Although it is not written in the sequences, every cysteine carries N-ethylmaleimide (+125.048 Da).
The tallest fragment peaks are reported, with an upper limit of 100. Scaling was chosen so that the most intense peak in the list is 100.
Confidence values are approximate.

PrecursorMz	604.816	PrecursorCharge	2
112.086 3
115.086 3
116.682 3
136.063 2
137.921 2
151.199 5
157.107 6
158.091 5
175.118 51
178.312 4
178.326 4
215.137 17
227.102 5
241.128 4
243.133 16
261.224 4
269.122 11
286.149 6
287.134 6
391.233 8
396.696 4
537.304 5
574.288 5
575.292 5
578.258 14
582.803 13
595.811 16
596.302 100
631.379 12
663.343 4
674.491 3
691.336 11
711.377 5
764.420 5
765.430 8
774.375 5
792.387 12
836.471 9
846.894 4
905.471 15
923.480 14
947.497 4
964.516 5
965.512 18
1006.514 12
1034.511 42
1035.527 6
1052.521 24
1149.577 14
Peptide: REYEITLER (confidence 99%)
Intensity explained: 73% | Bond coverage: 7 of 8 | Observed mass: 1207.617 Da | Residues the ladder does not order: Y3-E4
Ion assignments: 596.302 -> prec-NH3 2+ | 175.118 -> y(1) | 1034.511 -> b(8) | 1052.521 -> y(8) | 215.137 -> int IT | 595.811 -> prec-H2O 2+ | 243.133 -> int EI | 905.471 -> b(7) | 923.480 -> y(7) | 578.258 -> b(4) | 1006.514 -> a(8) | 792.387 -> b(6) | 631.379 -> y(5) | 269.122 -> b(2)-NH3 | 691.336 -> b(5) | 286.149 -> b(2) | 287.134 -> y(2)-NH3 | 157.107 -> y(1)-H2O | 774.375 -> b(6)-H2O | 158.091 -> y(1)-NH3 | 663.343 -> a(5) | 396.696 -> b(6) 2+ | 112.086 -> immonium R-NH3

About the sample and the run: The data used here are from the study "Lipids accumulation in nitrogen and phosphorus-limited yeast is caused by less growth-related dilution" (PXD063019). The study covers Yarrowia lipolytica and Rhodotorula toruloides. The sample: strain: IFO0880; material: cells; method: label-free data-dependent acquisition, Orbitrap Fusion Lumos. Enzymatic digestion was performed using trypsin. MS/MS fragmentation: HCD.